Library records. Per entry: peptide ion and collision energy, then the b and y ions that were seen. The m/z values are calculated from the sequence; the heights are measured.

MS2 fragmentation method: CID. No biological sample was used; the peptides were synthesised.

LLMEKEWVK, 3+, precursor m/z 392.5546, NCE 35
147.113,34 y(1)+; 216.634,3 y(3)++;
227.175,594 b(2)+; 246.181,14 y(2)+;
281.155,4 y(4)++; 308.180,7 b(5)++;
345.203,49 y(5)++; 358.216,21 b(3)+;
409.724,126 y(6)++; 432.261,41 y(3)+;
487.258,13 b(4)+; 531.786,999 y(8)++;
561.303,39 y(4)+; 615.353,5 b(5)+;
689.398,64 y(5)+; 744.396,2 b(6)+;
818.441,30 y(6)+; 930.475,5 b(7)+;
949.481,1 y(7)+

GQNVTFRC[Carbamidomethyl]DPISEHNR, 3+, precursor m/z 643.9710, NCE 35
186.087,29 b(2)+; 213.614,11 y(3)++;
278.135,4 y(4)++; 289.162,41 y(2)+;
300.130,64 b(3)+; 321.651,54 y(5)++;
378.193,12 y(6)++; 399.199,67 b(4)+;
402.212,7 b(7)++; 426.720,724 y(7)++;
482.227,14 b(8)++; 484.233,24 y(8)++;
500.246,32 b(5)+; 539.740,45 b(9)++;
555.263,90 y(4)+; 564.249,20 y(9)++;
588.267,68 b(10)++; 642.295,3 y(5)+;
642.299,3 y(10)++; 647.315,2 b(6)+;
688.325,45 b(12)++; 715.833,203 y(11)++;
752.846,34 b(13)++; 755.379,63 y(6)+;
766.357,946 y(12)++; 803.416,23 b(7)+;
815.891,276 y(13)++; 821.376,56 b(14)++;
852.432,269 y(7)+; 872.913,999 y(14)++;
878.397,35 b(15)++; 963.447,15 b(8)+;
967.459,15 y(8)+; 1078.474,339 b(9)+;
1127.490,7 y(9)+; 1175.526,5 b(10)+;
1288.610,17 b(11)+; 1375.642,1 b(12)+;
1430.659,1 y(11)+; 1504.685,5 b(13)+

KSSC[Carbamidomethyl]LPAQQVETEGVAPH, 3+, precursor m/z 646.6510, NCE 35
212.121,1 y(4)++; 216.134,2 b(2)+;
253.130,81 y(2)+; 303.166,10 b(3)+;
305.153,1 y(6)++; 324.167,308 y(3)+;
337.171,13 b(6)++; 355.677,45 y(7)++;
372.689,12 b(7)++; 420.198,24 y(8)++;
423.235,55 y(4)+; 436.718,25 b(8)++;
463.197,33 b(4)+; 469.733,27 y(9)++;
480.257,322 y(5)+; 500.748,153 b(9)++;
533.762,39 y(10)++; 550.282,299 b(10)++;
576.281,343 b(5)+; 597.791,32 y(11)++;
609.299,102 y(6)+; 614.803,160 b(11)++;
633.310,7 y(12)++; 665.327,77 b(12)++;
673.334,69 b(6)+; 681.836,123 y(13)++;
710.347,200 y(7)+; 729.848,370 b(13)++;
738.378,20 y(14)++; 744.371,67 b(7)+;
758.359,151 b(14)++; 807.893,999 b(15)++;
818.393,9 y(15)++; 839.389,344 y(8)+;
843.412,261 b(16)++; 861.909,17 y(16)++;
872.429,66 b(8)+; 891.938,60 b(17)++;
905.425,32 y(17)++; 938.458,88 y(9)+;
1000.488,55 b(9)+; 1066.516,23 y(10)+;
1099.556,36 b(10)+; 1194.575,3 y(11)+;
1228.599,14 b(11)+; 1329.647,3 b(12)+;
1362.665,1 y(13)+; 1458.689,1 b(13)+;
1515.711,1 b(14)+

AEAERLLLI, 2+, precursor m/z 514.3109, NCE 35
201.087,84 b(2)+; 245.186,498 y(2)+;
272.124,16 b(3)+; 279.138,11 b(5)++;
314.231,6 y(5)++; 358.270,32 y(3)+;
378.753,54 y(6)++; 392.222,236 b(7)++;
401.167,75 b(4)+; 414.271,56 y(7)++;
448.764,814 b(8)++; 471.354,26 y(4)+;
557.268,38 b(5)+; 627.455,29 y(5)+;
670.352,75 b(6)+; 756.498,47 y(6)+;
783.436,999 b(7)+; 827.535,213 y(7)+;
896.520,363 b(8)+; 956.578,1 y(8)+

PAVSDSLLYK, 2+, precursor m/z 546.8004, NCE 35
169.097,214 b(2)+; 268.166,153 b(3)+;
310.176,100 y(2)+; 312.192,1 y(5)++;
355.198,37 b(4)+; 413.221,1 y(7)++;
423.260,46 y(3)+; 462.755,14 y(8)++;
470.225,135 b(5)+; 498.274,8 y(9)++;
536.344,15 y(4)+; 557.257,6 b(6)+;
623.376,213 y(5)+; 670.341,34 b(7)+;
738.403,167 y(6)+; 783.425,77 b(8)+;
825.435,829 y(7)+; 924.504,999 y(8)+;
946.488,39 b(9)+; 995.541,297 y(9)+